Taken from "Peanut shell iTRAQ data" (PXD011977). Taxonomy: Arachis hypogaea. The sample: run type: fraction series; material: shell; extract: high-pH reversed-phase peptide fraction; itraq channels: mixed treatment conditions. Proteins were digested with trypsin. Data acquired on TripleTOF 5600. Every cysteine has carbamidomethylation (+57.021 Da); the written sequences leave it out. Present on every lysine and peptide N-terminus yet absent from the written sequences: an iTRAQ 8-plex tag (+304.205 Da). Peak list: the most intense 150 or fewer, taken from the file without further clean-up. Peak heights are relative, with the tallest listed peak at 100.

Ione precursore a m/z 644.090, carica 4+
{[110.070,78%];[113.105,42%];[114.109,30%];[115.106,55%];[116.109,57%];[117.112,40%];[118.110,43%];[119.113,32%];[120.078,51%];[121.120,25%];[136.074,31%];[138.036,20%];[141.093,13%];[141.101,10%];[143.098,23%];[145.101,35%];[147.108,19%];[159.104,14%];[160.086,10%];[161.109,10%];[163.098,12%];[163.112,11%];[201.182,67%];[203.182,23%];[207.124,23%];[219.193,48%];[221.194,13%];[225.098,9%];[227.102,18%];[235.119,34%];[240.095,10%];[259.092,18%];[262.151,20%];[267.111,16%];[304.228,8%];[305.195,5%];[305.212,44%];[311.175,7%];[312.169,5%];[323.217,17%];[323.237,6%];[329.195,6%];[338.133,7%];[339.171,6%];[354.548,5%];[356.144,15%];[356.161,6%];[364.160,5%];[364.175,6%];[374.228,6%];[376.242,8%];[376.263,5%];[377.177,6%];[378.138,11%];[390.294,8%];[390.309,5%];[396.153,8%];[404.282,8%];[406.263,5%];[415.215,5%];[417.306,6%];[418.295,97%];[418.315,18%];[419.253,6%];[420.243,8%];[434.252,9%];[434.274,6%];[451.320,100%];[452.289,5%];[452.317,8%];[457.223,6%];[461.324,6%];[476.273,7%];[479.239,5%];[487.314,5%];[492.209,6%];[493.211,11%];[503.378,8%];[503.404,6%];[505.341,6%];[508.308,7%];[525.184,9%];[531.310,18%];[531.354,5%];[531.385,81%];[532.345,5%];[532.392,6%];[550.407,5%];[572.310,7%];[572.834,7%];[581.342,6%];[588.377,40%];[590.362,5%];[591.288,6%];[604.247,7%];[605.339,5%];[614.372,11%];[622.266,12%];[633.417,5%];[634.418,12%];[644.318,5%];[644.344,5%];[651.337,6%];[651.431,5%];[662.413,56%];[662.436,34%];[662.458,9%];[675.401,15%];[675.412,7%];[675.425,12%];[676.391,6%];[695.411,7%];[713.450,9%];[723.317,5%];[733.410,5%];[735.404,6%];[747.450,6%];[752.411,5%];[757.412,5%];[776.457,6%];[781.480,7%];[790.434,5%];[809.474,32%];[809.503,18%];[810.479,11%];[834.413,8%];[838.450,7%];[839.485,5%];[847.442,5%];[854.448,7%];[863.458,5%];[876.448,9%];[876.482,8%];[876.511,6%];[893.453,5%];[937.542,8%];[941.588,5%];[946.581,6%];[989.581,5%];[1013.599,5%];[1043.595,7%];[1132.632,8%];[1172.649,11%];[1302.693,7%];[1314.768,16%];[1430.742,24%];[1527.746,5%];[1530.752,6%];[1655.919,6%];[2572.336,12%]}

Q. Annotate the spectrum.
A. 451.320 (y1 +K) | 588.377 (y2 +H) | 675.412 (y3 +S) | 572.310 (y7^2) | 1530.752 (y10 +EEE) | 834.413 (y11^2 +H) | 418.295 (b1 +L) | 531.385 (b2 +L) | 662.413 (b3 +M) | 809.503 (b4 +F) | 1043.595 (b6 +PH) | 1172.649 (b7 +E) | 651.337 (b8^2 +E) | 1430.742 (b9 +E) | 893.453 (b12^2 +PEE) | 390.294 (a1) | 503.378 (a2) | 634.418 (a3) | 338.133 (int EEP-H2O) | 356.144 (int EEP) | 364.160 (int PHE) | 378.138 (int HEE-H2O) | 396.153 (int HEE) | 110.070 (immonium H) | 305.212 (whole tag) | 113.105 (tag reporter) | 114.109 (tag reporter) | 115.106 (tag reporter) | 116.109 (tag reporter) | 117.112 (tag reporter) | 118.110 (tag reporter) | 119.113 (tag reporter) | 121.120 (tag reporter) | 532.392 (b2 isotope)

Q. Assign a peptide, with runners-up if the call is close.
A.
  LLMFPHEEEPEELSHK - confident

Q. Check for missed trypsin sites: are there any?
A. Missed cleavages: none.

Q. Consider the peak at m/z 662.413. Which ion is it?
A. For m/z 662.413, the assignment is b3: the first 3 residues (LLM), charge 1+.

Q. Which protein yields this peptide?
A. Peptidase S59 domain-containing protein (Ahy_A07g031046, A0A445C2N9), residues 240 to 255; number of other genes with the same peptide: 1.

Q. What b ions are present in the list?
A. b1, b2, b3, b4, b6, b7, b8, b9 and b12.